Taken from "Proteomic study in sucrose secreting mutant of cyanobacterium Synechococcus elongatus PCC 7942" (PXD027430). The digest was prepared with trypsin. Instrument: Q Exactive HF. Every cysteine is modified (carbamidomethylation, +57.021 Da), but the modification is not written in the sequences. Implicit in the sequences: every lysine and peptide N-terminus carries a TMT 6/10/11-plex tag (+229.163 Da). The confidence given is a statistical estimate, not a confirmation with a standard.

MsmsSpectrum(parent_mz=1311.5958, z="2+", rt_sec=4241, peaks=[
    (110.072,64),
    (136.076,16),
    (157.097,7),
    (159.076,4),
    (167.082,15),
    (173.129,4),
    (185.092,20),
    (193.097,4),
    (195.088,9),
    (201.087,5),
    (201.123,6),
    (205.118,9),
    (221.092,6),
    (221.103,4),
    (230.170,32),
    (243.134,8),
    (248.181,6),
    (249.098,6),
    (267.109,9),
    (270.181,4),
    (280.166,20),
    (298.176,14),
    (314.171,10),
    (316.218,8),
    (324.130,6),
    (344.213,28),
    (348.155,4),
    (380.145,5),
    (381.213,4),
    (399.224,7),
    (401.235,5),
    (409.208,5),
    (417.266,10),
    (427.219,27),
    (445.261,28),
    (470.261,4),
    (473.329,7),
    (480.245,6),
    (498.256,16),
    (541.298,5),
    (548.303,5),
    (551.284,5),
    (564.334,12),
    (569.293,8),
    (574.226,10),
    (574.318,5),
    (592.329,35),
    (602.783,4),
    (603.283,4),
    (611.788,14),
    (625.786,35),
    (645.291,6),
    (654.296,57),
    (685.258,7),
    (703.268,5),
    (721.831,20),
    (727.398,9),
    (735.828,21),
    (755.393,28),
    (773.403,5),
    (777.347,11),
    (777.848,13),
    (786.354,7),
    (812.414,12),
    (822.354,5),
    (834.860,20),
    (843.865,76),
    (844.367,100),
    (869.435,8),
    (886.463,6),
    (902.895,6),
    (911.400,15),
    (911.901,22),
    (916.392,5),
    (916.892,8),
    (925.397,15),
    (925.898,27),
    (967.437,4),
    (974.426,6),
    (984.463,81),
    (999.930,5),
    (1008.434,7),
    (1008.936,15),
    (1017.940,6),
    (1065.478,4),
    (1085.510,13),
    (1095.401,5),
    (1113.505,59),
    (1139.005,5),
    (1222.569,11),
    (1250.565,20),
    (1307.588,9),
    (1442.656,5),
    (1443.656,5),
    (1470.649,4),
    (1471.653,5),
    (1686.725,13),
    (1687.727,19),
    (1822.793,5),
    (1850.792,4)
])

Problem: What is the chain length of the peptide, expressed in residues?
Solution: A total of 22 residues.

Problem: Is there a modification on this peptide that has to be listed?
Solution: No, none.

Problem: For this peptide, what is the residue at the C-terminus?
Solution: V (valine).

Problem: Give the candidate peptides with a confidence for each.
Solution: NTFYGGDEHGYTDYPSLEAASV - 0.99

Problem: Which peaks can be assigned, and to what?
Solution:
844.367 → b13^2+i
984.463 → b7
843.865 → b13^2
110.072 → imm H
1113.505 → b8
592.329 → b3
230.170 → intact tag
755.393 → b4
445.261 → b2
344.213 → b1
427.219 → internal-PSLE
925.898 → b14^2+i
735.828 → b11^2
834.860 → b13-18^2
185.092 → internal-PS
1250.565 → b9
280.166 → internal-PSL-18
1687.727 → b13+i
498.256 → internal-PSLEA
136.076 → imm Y
925.397 → b14^2
1008.936 → b16-17^2
167.082 → internal-PS-18
298.176 → internal-PSL
777.848 → b12-18^2+i
1686.725 → b13
1085.510 → a8
812.414 → b5
564.334 → a3
777.347 → b12-18^2
1222.569 → a9
417.266 → a2
314.171 → internal-LEA
205.118 → y2
727.398 → a4
195.088 → internal-HG
1307.588 → b10
267.109 → internal-EH
243.134 → internal-LE
916.892 → b14-17^2
869.435 → b6
569.293 → internal-PSLEAA
316.218 → a1
786.354 → b12^2
157.097 → internal-PS-28
1008.434 → b16-18^2
201.123 → internal-SL
324.130 → internal-EHG
221.092 → internal-YG
249.098 → internal-EH-18
1443.656 → a11+i
1442.656 → a11
201.087 → internal-EA
1471.653 → b11+i
380.145 → internal-YTD
773.403 → y8
916.392 → b14-18^2
574.318 → b3-18
1470.649 → b11
173.129 → internal-SL-28
1065.478 → b17-17^2
348.155 → internal-YPS
967.437 → b7-17
193.097 → internal-YG-28
159.076 → internal-AS

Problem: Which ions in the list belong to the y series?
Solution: y2 and y8.

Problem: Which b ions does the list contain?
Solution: b1, b2, b3, b4, b5, b6, b7, b8, b9, b10, b11, b12, b13 and b14.